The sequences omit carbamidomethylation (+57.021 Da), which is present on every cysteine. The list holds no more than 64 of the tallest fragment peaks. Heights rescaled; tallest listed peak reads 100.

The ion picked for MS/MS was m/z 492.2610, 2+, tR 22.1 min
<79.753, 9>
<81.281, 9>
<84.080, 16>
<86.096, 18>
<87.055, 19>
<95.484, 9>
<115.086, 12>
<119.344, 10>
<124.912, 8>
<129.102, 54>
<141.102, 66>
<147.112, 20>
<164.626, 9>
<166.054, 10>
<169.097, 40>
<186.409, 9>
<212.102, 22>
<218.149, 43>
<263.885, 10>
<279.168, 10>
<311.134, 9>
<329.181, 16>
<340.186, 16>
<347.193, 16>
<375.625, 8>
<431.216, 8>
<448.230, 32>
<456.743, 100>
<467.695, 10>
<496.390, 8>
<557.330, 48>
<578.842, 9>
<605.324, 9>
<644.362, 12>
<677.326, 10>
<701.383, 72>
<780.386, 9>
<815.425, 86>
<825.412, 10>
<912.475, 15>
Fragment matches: {"147.112": "y1", "218.149": "y2", "347.193": "y3", "557.330": "y5", "279.168": "y5^2", "644.362": "y6", "701.383": "y7", "815.425": "y8", "912.475": "y9", "456.743": "y9^2", "169.097": "b2", "129.102": "y1-H2O", "329.181": "y3-H2O", "448.230": "y9-NH3^2", "141.102": "a2", "212.102": "internal-PN", "340.186": "internal-PLE", "84.080": "immonium K-NH3", "86.096": "immonium L/I", "87.055": "immonium N"}
Peptide: APNGSPLEAK
How sure: secure
Formula: C42H70N12O15; Backbone bonds with an ion: 8 of 9; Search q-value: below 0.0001; Taxon: Prevotella intermedia

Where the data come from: Sample from Prevotella intermedia ATCC 25611 = DSM 20706. Sample details: strain: ATCC 25611; medium: brain-heart infusion and tryptic soy broth with hemin, vitamin K and cysteine; time: 24 h growth. The proteins were cleaved with trypsin. Instrument used: Orbitrap Fusion Lumos.